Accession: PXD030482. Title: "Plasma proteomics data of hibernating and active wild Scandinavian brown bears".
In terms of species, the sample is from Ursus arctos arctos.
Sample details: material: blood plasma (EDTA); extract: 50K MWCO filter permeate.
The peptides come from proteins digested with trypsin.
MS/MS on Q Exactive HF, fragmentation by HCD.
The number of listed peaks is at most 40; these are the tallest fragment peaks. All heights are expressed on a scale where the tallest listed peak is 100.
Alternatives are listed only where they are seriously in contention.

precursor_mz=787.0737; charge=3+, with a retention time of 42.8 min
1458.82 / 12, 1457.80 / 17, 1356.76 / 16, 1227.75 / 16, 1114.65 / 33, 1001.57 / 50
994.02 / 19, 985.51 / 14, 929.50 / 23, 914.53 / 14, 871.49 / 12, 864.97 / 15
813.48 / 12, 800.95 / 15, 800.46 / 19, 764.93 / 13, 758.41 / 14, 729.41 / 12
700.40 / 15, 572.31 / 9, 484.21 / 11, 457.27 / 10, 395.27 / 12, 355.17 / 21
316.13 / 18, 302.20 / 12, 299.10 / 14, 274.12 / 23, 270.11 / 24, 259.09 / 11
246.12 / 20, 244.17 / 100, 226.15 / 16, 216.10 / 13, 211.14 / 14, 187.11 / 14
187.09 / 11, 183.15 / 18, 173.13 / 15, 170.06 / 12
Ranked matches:
1. VSWEEEAATELLSTLKDNVPK: 0.99
Mods: none | Monoisotopic mass: 2358.1955 Da | Precursor mass error: +1.6 ppm | Intensity explained: 73% | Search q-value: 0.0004 | Precursor neutral mass: 2358.199 Da
Annotated peaks: y2 +PK (244.17); y4 +NV (457.27); y5 +D (572.31); y6 +K (700.40); y7 +L (813.48); y8 +T (914.53); y9 +S (1001.57); y10 +L (1114.65); y11 +L (1227.75); y12 +E (1356.76); y13 +T (1457.80); y13++ (729.41); y14++ +A (764.93); y15++ +A (800.46); y16++ +E (864.97); y17++ +E (929.50); y18++ +E (994.02); b2 +VS (187.11); y2-H2O (226.15); y18-NH3++ (985.51); b3-H2O (355.17); b4-H2O (484.21); int(SW-CO) (246.12); int(EE) (259.09); int(SW) (274.12); int(WE) (316.13)